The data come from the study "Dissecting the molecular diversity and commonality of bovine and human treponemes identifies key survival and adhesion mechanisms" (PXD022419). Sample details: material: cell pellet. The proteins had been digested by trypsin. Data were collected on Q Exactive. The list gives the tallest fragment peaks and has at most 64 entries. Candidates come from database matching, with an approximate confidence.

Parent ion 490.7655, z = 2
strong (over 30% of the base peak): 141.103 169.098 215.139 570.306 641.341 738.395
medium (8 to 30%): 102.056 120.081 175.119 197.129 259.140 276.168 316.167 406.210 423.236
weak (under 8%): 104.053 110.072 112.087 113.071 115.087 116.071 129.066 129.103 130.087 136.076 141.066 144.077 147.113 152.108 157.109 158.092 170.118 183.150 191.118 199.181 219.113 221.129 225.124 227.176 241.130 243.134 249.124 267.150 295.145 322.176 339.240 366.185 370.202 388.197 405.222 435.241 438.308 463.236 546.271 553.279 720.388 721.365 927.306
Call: ELPAFFTR (99%)
Modified residues: none
Formula: C47H69N11O12
Theoretical neutral mass: 979.5127 Da
Precursor error: +3.8 ppm
Share of listed intensity explained: 87%
Bonds covered: 6 of 7
Protein match: Pseudouridine-5'-phosphate glycosidase (yeiN, A0A0B7GQT0)
Location: 189-196
Annotated peaks:
  102.056 a1
  112.087 R-NH3 immonium
  120.081 F immonium
  141.103 int PA-CO
  157.109 y1-H2O
  158.092 y1-NH3
  169.098 int PA
  175.119 y1
  191.118 int AF-CO
  215.139 a2
  219.113 int AF
  221.129 int FT-CO
  225.124 b2-H2O
  243.134 b2
  249.124 int FT
  259.140 y2-NH3
  267.150 int FF-CO
  276.168 y2
  295.145 int FF
  316.167 int PAF
  322.176 b3-H2O
  366.185 int AFF
  405.222 y3-H2O
  406.210 y3-NH3
  423.236 y3
  463.236 int PAFF
  553.279 y4-NH3
  570.306 y4
  641.341 y5
  720.388 y6-H2O
  721.365 y6-NH3
  738.395 y6